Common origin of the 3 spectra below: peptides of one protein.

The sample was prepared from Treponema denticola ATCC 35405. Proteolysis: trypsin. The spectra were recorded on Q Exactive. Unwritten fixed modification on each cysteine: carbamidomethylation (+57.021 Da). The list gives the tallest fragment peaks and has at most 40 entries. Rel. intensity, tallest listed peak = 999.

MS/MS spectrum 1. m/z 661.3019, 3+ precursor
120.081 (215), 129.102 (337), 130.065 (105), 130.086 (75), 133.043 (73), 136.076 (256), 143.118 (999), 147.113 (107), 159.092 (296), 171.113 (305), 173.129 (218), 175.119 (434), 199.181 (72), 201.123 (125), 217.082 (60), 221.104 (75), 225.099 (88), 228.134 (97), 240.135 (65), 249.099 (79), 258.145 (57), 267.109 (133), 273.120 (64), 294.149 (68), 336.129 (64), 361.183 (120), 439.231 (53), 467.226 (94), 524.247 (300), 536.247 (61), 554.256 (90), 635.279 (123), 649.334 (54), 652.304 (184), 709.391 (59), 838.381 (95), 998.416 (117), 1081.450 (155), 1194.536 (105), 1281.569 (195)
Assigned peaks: [(175.119, "y1 +R"), (361.183, "y3 +AD"), (524.247, "y4 +Y"), (652.304, "y5 +Q"), (838.381, "y6 +W"), (998.416, "y7 +C"), (171.113, "b2 +AV"), (258.145, "b3 +S"), (273.120, "y2-NH3"), (635.279, "y5-NH3"), (1081.450, "y8-CH4SO"), (1194.536, "y9-CH4SO"), (1281.569, "y10-CH4SO"), (240.135, "b3-H2O"), (143.118, "a2"), (173.129, "internal-SI-CO"), (201.123, "internal-SI"), (225.099, "internal-HS"), (249.099, "internal-EH-H2O"), (267.109, "internal-EH"), (467.226, "internal-SIEH"), (133.043, "C(cam) immonium"), (136.076, "Y immonium"), (159.092, "W immonium")]
Peptide call: AVSIEHSIM(ox)CWQYADR
Chance of being right: 99%

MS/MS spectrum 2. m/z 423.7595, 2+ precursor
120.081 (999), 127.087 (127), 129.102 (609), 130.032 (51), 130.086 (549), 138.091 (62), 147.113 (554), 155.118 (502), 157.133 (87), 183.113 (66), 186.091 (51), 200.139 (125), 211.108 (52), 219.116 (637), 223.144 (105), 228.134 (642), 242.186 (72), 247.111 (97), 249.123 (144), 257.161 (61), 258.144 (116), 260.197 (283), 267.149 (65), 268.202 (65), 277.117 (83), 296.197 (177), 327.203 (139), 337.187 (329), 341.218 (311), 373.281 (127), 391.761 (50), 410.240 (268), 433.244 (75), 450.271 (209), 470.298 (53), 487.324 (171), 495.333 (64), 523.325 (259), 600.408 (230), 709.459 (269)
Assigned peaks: [(147.113, "y1 +K"), (260.197, "y2 +L"), (373.281, "y3 +L"), (487.324, "y4 +N"), (600.408, "y5 +L"), (247.111, "b2 +M(ox)V"), (129.102, "y1-H2O"), (130.086, "y1-NH3"), (242.186, "y2-H2O"), (470.298, "y4-NH3"), (183.113, "b2-CH4SO"), (296.197, "b3-CH4SO"), (410.240, "b4-CH4SO"), (523.325, "b5-CH4SO"), (219.116, "a2"), (391.761, "parent-CH4SO 2+"), (327.203, "internal-VLN"), (341.218, "internal-LNL")]
Peptide call: M(ox)VLNLLK
Chance of being right: 99%

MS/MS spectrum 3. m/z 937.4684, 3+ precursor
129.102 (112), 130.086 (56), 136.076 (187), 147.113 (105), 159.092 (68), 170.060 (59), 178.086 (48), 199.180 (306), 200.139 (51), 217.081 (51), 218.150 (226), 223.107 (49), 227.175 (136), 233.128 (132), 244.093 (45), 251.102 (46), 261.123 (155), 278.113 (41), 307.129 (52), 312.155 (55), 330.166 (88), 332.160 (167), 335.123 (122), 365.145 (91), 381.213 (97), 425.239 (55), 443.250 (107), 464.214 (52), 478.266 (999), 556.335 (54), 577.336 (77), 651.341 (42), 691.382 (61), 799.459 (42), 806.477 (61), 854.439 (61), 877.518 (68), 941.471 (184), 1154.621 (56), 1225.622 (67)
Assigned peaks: [(147.113, "y1 +K"), (218.150, "y2 +A"), (381.213, "y3 +Y"), (478.266, "y4 +P"), (577.336, "y5 +V"), (691.382, "y6 +N"), (854.439, "y7 +Y"), (941.471, "y8 +S"), (1225.622, "y12"), (227.175, "b2 +LL"), (443.250, "b4 +SE"), (556.335, "b5 +I"), (806.477, "b7 +IH"), (877.518, "b8 +A"), (1154.621, "b11 +GGY"), (129.102, "y1-H2O"), (130.086, "y1-NH3"), (200.139, "y2-H2O"), (425.239, "b4-H2O"), (199.180, "a2"), (217.081, "internal-SE"), (223.107, "internal-SY-CO"), (233.128, "internal-PY-CO"), (244.093, "internal-NE"), (251.102, "internal-SY"), (261.123, "internal-PY"), (278.113, "internal-YN"), (312.155, "internal-LSE-H2O"), (330.166, "internal-LSE"), (332.160, "internal-PYA"), (365.145, "internal-SYN"), (464.214, "internal-SYNV"), (136.076, "Y immonium")]
Peptide call: LLSEIIHAGGYTSNEGGGISYNVPYAK
Chance of being right: 99%

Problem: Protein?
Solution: Glutamate mutase epsilon subunit (glmE, Q73KI2).

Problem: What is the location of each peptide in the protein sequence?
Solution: LLSEIIHAGGYTSNEGGGISYNVPYAK (157-183), AVSIEHSIMCWQYADR (184-199), MVLNLLK (349-355).

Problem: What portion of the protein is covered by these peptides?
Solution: 50 of 485 amino acid residues (10%).